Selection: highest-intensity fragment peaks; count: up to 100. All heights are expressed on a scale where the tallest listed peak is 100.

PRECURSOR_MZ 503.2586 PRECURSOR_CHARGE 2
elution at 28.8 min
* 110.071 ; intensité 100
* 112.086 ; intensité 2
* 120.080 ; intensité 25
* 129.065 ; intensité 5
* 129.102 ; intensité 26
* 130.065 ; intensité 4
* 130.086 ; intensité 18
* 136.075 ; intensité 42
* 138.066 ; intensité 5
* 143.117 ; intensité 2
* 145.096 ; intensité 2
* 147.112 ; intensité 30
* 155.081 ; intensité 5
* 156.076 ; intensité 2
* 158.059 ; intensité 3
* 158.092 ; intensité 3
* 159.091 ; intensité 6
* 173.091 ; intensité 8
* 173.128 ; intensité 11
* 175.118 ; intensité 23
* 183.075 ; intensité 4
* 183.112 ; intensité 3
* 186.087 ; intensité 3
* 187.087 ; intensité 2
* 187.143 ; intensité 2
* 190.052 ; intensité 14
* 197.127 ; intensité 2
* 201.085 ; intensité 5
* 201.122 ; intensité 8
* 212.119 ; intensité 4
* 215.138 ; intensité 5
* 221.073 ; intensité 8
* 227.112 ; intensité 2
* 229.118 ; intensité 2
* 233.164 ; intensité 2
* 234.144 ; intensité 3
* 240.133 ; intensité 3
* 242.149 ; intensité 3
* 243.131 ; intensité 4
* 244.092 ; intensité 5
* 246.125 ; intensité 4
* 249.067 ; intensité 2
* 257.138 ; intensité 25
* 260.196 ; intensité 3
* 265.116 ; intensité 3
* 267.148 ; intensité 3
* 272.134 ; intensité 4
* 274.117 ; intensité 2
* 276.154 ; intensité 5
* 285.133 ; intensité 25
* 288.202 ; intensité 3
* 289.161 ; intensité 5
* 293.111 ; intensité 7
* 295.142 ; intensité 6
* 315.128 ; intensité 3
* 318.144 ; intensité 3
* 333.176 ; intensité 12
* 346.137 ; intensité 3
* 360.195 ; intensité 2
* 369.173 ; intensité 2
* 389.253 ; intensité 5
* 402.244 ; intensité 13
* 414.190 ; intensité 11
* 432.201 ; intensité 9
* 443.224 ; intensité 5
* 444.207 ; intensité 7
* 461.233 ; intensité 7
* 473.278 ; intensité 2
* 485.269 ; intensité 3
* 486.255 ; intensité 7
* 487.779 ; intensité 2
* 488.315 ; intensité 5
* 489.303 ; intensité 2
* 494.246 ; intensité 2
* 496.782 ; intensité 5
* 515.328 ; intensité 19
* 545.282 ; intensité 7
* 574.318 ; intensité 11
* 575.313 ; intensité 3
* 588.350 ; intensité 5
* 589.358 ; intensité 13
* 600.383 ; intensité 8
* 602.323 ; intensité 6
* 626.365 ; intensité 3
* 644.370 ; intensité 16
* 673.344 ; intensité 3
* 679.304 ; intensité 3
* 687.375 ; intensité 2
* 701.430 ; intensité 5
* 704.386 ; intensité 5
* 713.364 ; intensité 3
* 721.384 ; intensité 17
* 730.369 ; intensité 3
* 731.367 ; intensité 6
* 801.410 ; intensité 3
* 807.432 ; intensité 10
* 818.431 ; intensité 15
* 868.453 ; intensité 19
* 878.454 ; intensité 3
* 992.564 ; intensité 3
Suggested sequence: HFFLQGEK
ID confidence: 99%
Not ruled out: none
Elemental formula: C48H68N12O12
Theoretical neutral mass: 1004.5080 Da
Bonds covered: 7 of 7
Protein match: U3 small nucleolar RNA-associated protein 25 homolog (UTP25, Q68CQ4)
Order taken from the database: none
Peak assignments: Imm-H (110.07) | Imm-F (120.08) | y1-H2O (129.10) | y1-NH3 (130.09) | y1 (147.11) | QG-CO internal (158.09) | QG internal (186.09) | LQ internal (242.15) | a2 (257.14) | FF-CO internal (267.15) | y2 (276.15) | b2 (285.13) | FF internal (295.14) | QGE internal (315.13) | y3 (333.18) | b3-H2O (414.19) | b3 (432.20) | y4-H2O (443.22) | y4-NH3 (444.21) | y4 (461.23) | b4 (545.28) | y5 (574.32) | b5 (673.34) | y6 (721.38) | b6 (730.37) | y7 (868.45)

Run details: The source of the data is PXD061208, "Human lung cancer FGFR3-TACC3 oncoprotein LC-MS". Biological source: Homo sapiens. Conditions of this sample: strain: A549; material: cell lysate immunoprecipitate; genotype: FGFR3 overexpression; extract: anti-FLAG immunoprecipitation. Peptides were produced with trypsin as the protease. MS2 spectra: HCD, acquired on Orbitrap Exploris 480.